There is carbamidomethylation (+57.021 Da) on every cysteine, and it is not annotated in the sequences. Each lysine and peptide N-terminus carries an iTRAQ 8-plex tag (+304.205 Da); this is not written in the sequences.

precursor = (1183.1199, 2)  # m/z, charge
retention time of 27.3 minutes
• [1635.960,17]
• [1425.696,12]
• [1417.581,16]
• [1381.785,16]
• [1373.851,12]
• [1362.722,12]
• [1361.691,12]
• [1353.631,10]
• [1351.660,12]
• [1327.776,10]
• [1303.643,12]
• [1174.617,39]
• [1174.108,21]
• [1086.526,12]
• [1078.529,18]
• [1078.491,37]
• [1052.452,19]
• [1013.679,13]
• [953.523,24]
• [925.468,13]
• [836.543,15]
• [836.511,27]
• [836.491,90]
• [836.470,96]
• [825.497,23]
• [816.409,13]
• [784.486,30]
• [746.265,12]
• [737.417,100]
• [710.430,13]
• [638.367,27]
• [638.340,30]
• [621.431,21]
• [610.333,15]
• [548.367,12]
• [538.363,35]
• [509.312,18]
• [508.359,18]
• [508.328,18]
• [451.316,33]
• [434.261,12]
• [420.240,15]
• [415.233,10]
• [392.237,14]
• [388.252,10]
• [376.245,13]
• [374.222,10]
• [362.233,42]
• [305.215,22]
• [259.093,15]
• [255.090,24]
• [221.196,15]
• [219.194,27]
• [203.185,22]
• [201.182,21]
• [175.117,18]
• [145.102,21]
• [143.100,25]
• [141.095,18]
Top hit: GFEVVPEECTEYIGK, probability 99%
Formula: C92[13C]14H165N23[15N]2O33S | Theoretical neutral mass: 2364.2133 Da | Error: +5.1 ppm | Matched intensity: 36% | Bonds covered: 11 of 14 | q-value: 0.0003 | Neutral mass: 2364.225 Da | Residues the ladder does not order: P6-E7, T10-E11, I13-G14
Matched peaks:
451.32 y1
621.43 y3
784.49 y4
1174.62 y7
1303.64 y8
362.23 b1
509.31 b2
638.34 b3
737.42 b4
836.49 b5
1351.66 b9
1174.11 p-H2O^2+
746.27 int. PEECTE
305.22 cleaved tag

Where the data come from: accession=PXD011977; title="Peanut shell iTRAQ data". This one is from Arachis hypogaea. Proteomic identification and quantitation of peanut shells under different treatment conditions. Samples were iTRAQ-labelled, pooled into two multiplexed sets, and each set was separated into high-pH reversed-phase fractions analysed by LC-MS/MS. Conditions of this sample: run type: fraction series; material: shell; extract: high-pH reversed-phase peptide fraction; itraq channels: mixed treatment conditions. Digestion of the proteins employed trypsin. Data acquired on TripleTOF 5600.